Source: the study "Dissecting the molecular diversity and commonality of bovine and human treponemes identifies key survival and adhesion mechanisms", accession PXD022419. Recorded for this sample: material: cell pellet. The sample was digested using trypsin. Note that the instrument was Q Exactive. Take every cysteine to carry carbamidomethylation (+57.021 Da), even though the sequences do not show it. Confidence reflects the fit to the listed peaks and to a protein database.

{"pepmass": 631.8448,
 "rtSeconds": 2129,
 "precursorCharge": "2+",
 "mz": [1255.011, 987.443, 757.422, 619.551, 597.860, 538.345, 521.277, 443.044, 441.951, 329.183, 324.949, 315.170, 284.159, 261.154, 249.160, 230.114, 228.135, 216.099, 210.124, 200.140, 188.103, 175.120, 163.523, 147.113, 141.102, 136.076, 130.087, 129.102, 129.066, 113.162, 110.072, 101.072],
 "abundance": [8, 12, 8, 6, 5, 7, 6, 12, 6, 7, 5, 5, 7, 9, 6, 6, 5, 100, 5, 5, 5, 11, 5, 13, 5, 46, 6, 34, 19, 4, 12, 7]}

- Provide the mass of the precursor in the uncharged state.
  From (m/z − 1.00728) × 2 we get 1261.675 Da.

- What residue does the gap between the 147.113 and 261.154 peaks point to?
  That is a gap of 114.041, so it matches asparagine (N) (residue mass 114.043).

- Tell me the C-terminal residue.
  Residue: lysine (K).

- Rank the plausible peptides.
  1) TNILATQM[Oxidation]INK, high

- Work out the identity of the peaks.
  - 216.099: b2
- 129.102: y1-H2O
- 147.113: y1
- 261.154: y2
- 757.422: y7-CH4SO
- 329.183: b3
- 101.072: imm(Q)
- 130.087: y1-NH3
- 521.277: y4
- 188.103: a2

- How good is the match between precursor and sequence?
  The error is +4.0 ppm relative to the theoretical m/z of 631.8423.

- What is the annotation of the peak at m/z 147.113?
  m/z 147.113 represents y1, namely the last residue (K), charge 1+.

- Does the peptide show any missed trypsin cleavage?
  Zero missed sites.